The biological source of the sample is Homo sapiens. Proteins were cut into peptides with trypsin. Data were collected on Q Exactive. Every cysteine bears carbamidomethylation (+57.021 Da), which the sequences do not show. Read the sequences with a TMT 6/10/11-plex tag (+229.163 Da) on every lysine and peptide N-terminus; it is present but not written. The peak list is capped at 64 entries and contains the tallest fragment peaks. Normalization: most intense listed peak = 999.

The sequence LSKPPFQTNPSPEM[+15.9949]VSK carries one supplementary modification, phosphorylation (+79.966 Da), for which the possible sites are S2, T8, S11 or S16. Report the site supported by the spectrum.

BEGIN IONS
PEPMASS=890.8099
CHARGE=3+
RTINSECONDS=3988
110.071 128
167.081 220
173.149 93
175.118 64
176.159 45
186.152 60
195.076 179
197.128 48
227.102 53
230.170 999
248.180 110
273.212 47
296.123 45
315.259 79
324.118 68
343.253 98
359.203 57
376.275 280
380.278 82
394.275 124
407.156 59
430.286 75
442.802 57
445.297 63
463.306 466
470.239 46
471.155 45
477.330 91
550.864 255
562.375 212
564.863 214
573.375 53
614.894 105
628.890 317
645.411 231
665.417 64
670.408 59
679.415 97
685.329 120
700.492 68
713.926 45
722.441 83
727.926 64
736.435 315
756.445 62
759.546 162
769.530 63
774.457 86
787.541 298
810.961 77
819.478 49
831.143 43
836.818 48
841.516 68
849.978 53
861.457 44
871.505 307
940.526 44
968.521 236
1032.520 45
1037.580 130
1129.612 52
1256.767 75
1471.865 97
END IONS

LSKPPFQTNPS[+79.9663]PEM[+15.9949]VSK, modified at S11. Looking at b8^2 at 679.415, b9^2 at 736.435 and b9 at 1471.865, the match is with S11, not with T8. The modification must be on S11, not on S16, to fit y2 at 463.306 and y3 at 562.375. b7^2 at 628.890, b9^2 at 736.435 and b3 at 787.541: consistent with S11, not with S2.

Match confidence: 99%
Peak assignments:
230.170,intact tag
463.306,y2
628.890,b7^2
736.435,b9^2
871.505,y6-CH4SO
787.541,b3
376.275,y1
645.411,y4-CH4SO
564.863,b6^2
562.375,y3
759.546,a3
394.275,b3^2
685.329,int PPFQTN
343.253,b1
679.415,b8^2
1471.865,b9
774.457,y5-CH4SO
315.259,a1
1256.767,b7
430.286,b2
727.926,b9-NH3^2
445.297,y2-H2O
769.530,b3-H2O
670.408,b8-H2O^2
442.802,b4^2
227.102,int PE
819.478,b11-H3PO4^2
470.239,int PPFQ